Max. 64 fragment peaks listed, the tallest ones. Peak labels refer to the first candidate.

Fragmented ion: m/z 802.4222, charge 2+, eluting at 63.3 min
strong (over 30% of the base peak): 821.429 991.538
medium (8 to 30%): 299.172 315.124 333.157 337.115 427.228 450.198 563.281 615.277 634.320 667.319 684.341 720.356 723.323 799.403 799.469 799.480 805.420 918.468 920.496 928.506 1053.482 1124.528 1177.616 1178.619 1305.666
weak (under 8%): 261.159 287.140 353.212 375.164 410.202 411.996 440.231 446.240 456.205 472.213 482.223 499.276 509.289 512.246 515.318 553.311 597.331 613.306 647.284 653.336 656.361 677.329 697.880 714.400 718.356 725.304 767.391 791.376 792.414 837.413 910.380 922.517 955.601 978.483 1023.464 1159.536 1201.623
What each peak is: [(821.429, "y7"), (991.538, "y9"), (920.496, "y8"), (1178.619, "y10 M+1"), (1177.616, "y10"), (427.228, "b4"), (667.319, "b6-NH3"), (684.341, "b6"), (299.172, "b3"), (1305.666, "y11"), (613.306, "b5"), (410.202, "b4-NH3"), (653.336, "y5")]
Candidates:
- ANLQWAVPAFSFPR | 0.90
PTMs: none
Elemental formula: C77H110N20O18
Precursor mass error: -0.5 ppm
Explained intensity: 41%
Bond coverage: 6 of 13
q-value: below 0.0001
Order taken from the database: A1-L3, P8-A9, F10-R14

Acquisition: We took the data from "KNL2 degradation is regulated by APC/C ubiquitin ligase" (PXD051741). Origin (species): Arabidopsis thaliana. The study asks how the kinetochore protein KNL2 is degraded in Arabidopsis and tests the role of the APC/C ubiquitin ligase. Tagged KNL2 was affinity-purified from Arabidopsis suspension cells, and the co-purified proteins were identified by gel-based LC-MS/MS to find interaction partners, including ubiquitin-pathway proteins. Digest: trypsin. The experiment used maXis as its mass spectrometer.